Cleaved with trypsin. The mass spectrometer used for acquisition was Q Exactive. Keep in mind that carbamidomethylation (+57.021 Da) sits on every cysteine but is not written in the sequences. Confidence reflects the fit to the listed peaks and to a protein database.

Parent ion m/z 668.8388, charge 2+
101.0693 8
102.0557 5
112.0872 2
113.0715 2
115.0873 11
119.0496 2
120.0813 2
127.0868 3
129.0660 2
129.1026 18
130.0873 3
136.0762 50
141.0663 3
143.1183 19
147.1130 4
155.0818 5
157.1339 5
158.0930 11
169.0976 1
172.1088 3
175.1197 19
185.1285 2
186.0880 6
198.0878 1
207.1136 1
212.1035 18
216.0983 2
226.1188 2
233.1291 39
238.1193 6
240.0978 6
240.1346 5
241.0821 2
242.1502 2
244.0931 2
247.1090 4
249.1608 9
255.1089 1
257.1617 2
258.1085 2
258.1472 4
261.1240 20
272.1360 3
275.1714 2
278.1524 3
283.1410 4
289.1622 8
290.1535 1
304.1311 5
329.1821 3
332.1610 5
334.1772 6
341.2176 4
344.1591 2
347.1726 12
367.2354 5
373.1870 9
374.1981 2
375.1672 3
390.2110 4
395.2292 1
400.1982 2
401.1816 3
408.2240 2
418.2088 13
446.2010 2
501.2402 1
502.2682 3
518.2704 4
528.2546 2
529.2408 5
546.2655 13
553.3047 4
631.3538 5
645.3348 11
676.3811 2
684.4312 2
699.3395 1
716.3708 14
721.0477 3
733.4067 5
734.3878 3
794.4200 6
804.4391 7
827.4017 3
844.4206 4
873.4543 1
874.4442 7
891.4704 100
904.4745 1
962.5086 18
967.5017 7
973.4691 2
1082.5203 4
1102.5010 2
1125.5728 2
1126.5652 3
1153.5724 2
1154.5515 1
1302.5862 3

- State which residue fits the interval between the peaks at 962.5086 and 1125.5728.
  The residue mass of tyrosine (Y) is 163.0633, which matches the gap of 163.0642.

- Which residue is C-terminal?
  Arginine, symbol R.

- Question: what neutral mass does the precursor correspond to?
  It is 1335.663 Da, since (m/z − 1.00728) × 2 gives that value.

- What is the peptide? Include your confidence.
  GGPYAPYIQSQR (prob. 99%)

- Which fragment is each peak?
    112.0872 immonium R-NH3
  136.0762 immonium Y
  158.0930 y1-NH3+
  175.1197 y1+
  212.1035 b3+
  329.1821 internal IQS
  332.1610 internal PYA
  344.1591 internal QSQ
  347.1726 a4+
  373.1870 y3-NH3+
  375.1672 b4+
  390.2110 y3+
  418.2088 a5+
  446.2010 b5+
  501.2402 y4-NH3+
  502.2682 internal PYIQ
  518.2704 y4+
  631.3538 y5+
  794.4200 y6+
  873.4543 y7-H2O+
  874.4442 y7-NH3+
  891.4704 y7+
  962.5086 y8+
  1125.5728 y9+

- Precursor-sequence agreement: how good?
  The theoretical value, m/z 668.8359, yields a relative error of +4.4 ppm.